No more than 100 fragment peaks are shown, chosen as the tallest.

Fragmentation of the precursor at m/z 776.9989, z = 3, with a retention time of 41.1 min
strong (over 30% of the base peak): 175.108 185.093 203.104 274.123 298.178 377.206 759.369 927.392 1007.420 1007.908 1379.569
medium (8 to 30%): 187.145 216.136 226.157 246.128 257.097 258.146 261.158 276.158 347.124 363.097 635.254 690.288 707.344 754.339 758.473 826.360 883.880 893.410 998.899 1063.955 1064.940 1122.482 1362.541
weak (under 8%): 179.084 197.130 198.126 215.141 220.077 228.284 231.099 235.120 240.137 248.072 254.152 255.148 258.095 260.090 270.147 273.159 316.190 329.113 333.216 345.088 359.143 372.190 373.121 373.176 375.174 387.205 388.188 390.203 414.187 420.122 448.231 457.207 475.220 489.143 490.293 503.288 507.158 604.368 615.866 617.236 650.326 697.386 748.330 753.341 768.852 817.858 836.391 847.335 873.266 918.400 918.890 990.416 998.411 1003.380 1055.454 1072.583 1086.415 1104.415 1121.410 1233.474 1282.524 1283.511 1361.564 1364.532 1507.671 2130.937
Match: TTLC(+57.02)SDGSKPC(+57.02)DNGEGC(+57.02)ITEK
Certainty: almost certain
Mass error: +3.5 ppm | Bonds covered: 16 of 20 | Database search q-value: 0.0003 | Measured neutral mass: 2327.975 Da
Interpreted peaks: 175.108 (a2), 185.093 (b2-H2O), 187.145 (int. TL-CO), 197.130 (int. TL-H2O), 198.126 (int. SK-H2O), 203.104 (b2), 215.141 (int. TL), 216.136 (int. SK), 220.077 (int. C(+57.02)S-CO), 226.157 (int. KP), 231.099 (int. TE), 246.128 (int. LC(+57.02)-CO), 248.072 (int. C(+57.02)S), 255.148 (int. GSK-H2O), 258.095 (int. PC(+57.02)), 258.146 (y2-H2O), 260.090 (int. SDG), 273.159 (int. GSK), 274.123 (int. LC(+57.02)), 276.158 (y2), 298.178 (b3-H2O), 316.190 (b3), 347.124 (int. SDGS), 373.121 (int. PC(+57.02)D), 375.174 (int. TLC(+57.02)), 377.206 (y3), 388.188 (int. DGSK), 420.122 (int. C(+57.02)SDG), 490.293 (y4), 650.326 (y5), 690.288 (y12++), 707.344 (y6), 754.339 (y13++), 817.858 (y15-NH3++), 826.360 (y15++), 836.391 (y7), 883.880 (y16++), 893.410 (y8), 918.400 (y17-H2O++), 918.890 (y17-NH3++), 927.392 (y17++), 990.416 (y9-NH3), 998.411 (y18-H2O++), 998.899 (y18-NH3++), 1007.420 (y18++), 1055.454 (y19-NH3++), 1063.955 (y19++), 1122.482 (y10), 1282.524 (y11), 1361.564 (y12-H2O), 1362.541 (y12-NH3), 1379.569 (y12), 1507.671 (y13)

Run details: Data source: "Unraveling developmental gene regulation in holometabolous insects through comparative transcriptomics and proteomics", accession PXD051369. Species of origin: Bombyx mori. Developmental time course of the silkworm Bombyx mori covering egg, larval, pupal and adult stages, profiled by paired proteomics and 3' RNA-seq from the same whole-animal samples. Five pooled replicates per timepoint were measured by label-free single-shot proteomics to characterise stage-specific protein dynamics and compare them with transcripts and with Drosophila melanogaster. The sample: material: whole animal; time: egg, freshly laid (white); stage: egg. The proteins underwent trypsin digestion. Acquired on Orbitrap Exploris 480 with HCD.